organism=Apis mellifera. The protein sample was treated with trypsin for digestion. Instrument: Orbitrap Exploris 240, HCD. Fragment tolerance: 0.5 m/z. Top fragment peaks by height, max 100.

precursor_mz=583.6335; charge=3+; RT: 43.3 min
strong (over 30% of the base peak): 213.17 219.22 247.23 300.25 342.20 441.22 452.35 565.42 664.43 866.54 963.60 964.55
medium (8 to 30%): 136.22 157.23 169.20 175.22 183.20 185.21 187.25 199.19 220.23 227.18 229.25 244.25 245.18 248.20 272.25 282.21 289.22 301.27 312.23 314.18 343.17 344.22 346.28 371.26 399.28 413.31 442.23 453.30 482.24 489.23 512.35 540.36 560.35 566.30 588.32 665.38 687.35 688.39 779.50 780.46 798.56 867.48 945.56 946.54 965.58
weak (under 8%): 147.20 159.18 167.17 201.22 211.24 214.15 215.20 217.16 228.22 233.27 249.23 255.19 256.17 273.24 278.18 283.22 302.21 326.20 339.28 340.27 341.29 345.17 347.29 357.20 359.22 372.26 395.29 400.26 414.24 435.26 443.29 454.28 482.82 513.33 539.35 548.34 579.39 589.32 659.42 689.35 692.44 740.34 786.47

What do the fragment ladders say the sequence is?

Precursor neutral mass is 1747.879 Da (m/z 583.6335, charge state 3+).

y-ion ladder, read starting at the C-terminus, from H2O plus a proton (19.018):
y1 175.22: +156.20 = R
y2 289.22: +114.00 = N
y3 452.35: +163.13 = Y
y4 565.42: +113.07 = L/I
y5 664.43: +99.01 = V
y6 779.50: +115.07 = D
y7 866.54: +87.04 = S
y8 963.60: +97.06 = P
What remains between the final y ion and the whole peptide (MH+)? 785.29 = an unresolved gap

b series, N-terminal residue first, counted from a proton (1.007):
b2 247.23: +246.22 = a gap, perhaps D + M, or F + V, or M(+15.99) + V
b3 346.28: +99.05 = V
b 687.35: +341.07 = an unresolved gap
b 786.47: +99.12 = V

Result: [246.22]V[341.07]VPSDVLYNR, incomplete where a mass is shown. L stands for leucine or isoleucine, which have the same mass.

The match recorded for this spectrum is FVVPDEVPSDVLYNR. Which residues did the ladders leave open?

- FV: calculated 246.137, observed 246.22
- PDE: calculated 341.122, observed 341.07
Its calculated mass is 1747.878 Da, and the precursor gives 1747.879.

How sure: firm
What each peak is:
m/z 175.22: y(1) +R
m/z 289.22: y(2) +N
m/z 452.35: y(3) +Y
m/z 565.42: y(4) +L
m/z 664.43: y(5) +V
m/z 779.50: y(6) +D
m/z 866.54: y(7) +S
m/z 963.60: y(8) +P
m/z 482.24: y(8)++
m/z 247.23: b(2) +FV
m/z 346.28: b(3) +V
m/z 687.35: b(6) +PDE
m/z 786.47: b(7) +V
m/z 157.23: y(1)-H2O
m/z 272.25: y(2)-NH3
m/z 435.26: y(3)-NH3
m/z 548.34: y(4)-NH3
m/z 229.25: b(2)-H2O
m/z 540.36: b(5)-H2O
m/z 219.22: a(2)
m/z 136.22: imm Y
m/z 453.30: y(3) isotope
m/z 566.30: y(4) isotope
m/z 665.38: y(5) isotope
m/z 688.39: b(6) isotope
m/z 780.46: y(6) isotope
m/z 867.48: y(7) isotope
m/z 964.55: y(8) isotope